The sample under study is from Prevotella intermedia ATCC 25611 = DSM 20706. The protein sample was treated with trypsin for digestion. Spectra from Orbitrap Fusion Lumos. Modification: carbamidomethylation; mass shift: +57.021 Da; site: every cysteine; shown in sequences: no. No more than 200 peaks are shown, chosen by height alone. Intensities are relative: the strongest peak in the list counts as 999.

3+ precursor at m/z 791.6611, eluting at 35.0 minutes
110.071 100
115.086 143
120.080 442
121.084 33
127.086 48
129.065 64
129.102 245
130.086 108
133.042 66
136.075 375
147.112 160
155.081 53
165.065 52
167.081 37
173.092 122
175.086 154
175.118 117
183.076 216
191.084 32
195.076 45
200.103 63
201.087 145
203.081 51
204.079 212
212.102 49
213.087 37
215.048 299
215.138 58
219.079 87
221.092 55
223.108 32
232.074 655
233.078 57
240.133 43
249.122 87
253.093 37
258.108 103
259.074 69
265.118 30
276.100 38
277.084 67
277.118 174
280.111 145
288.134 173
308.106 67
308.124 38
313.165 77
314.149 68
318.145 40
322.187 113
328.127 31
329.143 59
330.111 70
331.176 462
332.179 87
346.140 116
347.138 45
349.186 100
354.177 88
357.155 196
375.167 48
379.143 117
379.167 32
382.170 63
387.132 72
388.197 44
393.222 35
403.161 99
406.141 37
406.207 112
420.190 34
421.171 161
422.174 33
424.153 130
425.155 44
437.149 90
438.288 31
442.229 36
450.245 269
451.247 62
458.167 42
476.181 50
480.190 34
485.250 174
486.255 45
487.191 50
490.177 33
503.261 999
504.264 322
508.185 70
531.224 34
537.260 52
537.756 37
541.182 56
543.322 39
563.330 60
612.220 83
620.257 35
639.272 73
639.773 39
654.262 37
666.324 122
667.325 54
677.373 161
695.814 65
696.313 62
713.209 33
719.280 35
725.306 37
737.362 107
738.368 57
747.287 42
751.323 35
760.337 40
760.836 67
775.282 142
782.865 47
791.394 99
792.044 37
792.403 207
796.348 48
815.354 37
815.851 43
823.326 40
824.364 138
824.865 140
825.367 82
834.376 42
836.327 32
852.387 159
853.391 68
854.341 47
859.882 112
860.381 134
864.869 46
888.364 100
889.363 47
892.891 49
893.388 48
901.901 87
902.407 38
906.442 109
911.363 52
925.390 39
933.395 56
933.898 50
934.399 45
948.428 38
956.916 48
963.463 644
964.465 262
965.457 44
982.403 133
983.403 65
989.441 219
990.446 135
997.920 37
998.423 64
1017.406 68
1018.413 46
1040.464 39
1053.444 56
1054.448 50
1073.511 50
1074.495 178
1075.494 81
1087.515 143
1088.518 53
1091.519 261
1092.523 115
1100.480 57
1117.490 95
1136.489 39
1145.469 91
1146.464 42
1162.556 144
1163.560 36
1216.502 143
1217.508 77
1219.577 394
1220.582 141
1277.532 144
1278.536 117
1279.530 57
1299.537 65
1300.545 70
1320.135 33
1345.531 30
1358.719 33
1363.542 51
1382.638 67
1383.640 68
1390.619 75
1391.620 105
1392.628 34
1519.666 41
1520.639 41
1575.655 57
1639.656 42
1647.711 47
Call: ACFEM[Oxidation]AGAEICQHDAYPGW[Oxidation]K [fairly confident, 90%]
Modifications: oxidation on M5 and oxidation on W19
Monoisotopic mass: 2371.9660 Da
Precursor mass error: -1.9 ppm
Share of listed intensity explained: 47%
Bonds covered: 16 of 19
Measured neutral mass: 2371.961 Da
Stretches of unproven order: A1-C2, G7-A8, C11-Q12
Peak assignments:
mz,ion
110.071,imm H
120.080,imm F
121.084,imm F M+1
129.102,y1-H2O
130.086,y1-NH3
133.042,imm C(cam)
136.075,imm Y
147.112,y1
200.103,int(AGA)
204.079,a2
232.074,b2
233.078,b2 M+1
258.108,int(GAE)
276.100,int(M[Oxidation]AG)
318.145,int(YPG)
329.143,int(AGAE)
331.176,y2-H2O
332.179,y2-H2O M+1
347.138,int(M[Oxidation]AGA)
349.186,y2
357.155,int(PGW[Oxidation])
379.143,b3
388.197,y3-H2O
403.161,int(EIC)
406.141,int(FEM[Oxidation]-H2O)
406.207,y3
424.153,int(FEM[Oxidation])
425.155,int(FEM[Oxidation]) M+1
437.149,int(CFE)
480.190,a4
485.250,y4-H2O
486.255,y4-H2O M+1
487.191,int(HDAY)
490.177,b4-H2O
503.261,y4
504.264,y4 M+1
508.185,b4
531.224,int(EICQ)
541.182,int(CQHD)
639.272,y10++
639.773,y10++ M+1
666.324,y5
667.325,y5 M+1
695.814,y11++
696.313,y11++ M+1
719.280,b7-CH4SO
737.362,y6
738.368,y6 M+1
751.323,y12-H2O++
760.337,y12++
760.836,y12++ M+1
815.354,y14-H2O++
815.851,y14-NH3++
824.364,y14++
824.865,y14++ M+1
825.367,y14++ M+2
834.376,y7-H2O
852.387,y7
853.391,y7 M+1
859.882,y15++
860.381,y15++ M+1
933.395,y16++
933.898,y16++ M+1
934.399,y16++ M+2
989.441,y8
990.446,y8 M+1
997.920,y17++
998.423,y17++ M+1
1100.480,y9-NH3
1277.532,y10
1278.536,y10 M+1
1279.530,y10 M+2
1390.619,y11
1391.620,y11 M+1
1392.628,y11 M+2
1519.666,y12
1647.711,y14